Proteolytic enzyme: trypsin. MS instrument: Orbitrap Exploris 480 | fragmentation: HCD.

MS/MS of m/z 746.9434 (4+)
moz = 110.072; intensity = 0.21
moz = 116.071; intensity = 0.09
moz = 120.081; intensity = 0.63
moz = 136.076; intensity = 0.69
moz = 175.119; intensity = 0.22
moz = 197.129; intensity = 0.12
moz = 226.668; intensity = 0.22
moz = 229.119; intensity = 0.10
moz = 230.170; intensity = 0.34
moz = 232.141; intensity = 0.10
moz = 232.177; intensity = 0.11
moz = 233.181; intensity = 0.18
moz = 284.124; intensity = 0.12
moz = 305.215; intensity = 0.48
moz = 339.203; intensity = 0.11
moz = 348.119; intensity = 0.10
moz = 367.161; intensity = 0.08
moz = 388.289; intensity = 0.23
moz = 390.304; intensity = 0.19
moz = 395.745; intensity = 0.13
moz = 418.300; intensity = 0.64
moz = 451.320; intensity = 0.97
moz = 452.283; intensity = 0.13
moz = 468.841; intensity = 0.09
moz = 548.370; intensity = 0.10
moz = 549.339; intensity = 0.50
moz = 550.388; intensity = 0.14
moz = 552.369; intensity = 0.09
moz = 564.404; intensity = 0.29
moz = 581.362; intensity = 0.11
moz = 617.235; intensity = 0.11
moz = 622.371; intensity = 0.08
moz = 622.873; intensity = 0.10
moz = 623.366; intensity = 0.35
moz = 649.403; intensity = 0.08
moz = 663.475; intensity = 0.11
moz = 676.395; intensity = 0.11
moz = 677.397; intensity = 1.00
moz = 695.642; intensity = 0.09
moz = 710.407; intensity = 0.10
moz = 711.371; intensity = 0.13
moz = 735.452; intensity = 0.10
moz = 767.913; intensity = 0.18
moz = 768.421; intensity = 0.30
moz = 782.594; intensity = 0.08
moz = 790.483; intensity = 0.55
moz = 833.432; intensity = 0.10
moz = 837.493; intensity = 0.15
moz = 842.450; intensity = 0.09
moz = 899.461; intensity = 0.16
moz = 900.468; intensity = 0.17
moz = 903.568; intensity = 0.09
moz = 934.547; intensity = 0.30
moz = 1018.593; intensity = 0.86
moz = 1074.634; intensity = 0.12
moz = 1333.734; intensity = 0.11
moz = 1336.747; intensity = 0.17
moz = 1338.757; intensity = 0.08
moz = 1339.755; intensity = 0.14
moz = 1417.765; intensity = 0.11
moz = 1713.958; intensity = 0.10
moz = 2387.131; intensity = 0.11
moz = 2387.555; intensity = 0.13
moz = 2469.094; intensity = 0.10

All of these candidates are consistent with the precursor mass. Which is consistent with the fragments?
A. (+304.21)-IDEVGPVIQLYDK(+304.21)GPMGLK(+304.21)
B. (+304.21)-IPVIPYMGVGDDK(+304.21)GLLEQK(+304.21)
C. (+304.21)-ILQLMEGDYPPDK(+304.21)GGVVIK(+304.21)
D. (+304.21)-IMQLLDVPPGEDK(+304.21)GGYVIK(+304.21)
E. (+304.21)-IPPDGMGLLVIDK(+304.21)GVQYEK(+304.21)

D, sequence (+304.21)-IMQLLDVPPGEDK(+304.21)GGYVIK(+304.21).

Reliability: 0.90
Annotated peaks:
imm Y: 136.076
internal-VP: 197.129
internal-LD: 229.119
internal-PGE: 284.124
whole tag: 305.215
a1: 390.304
b1: 418.300
y1: 451.320
b2: 549.339
y2: 564.404
y12+++: 623.366
a3: 649.403
y3: 663.475
b3: 677.397
y8-H2O++: 735.452
b4: 790.483
y10++: 837.493
b5: 903.568
y12++: 934.547
b6: 1018.593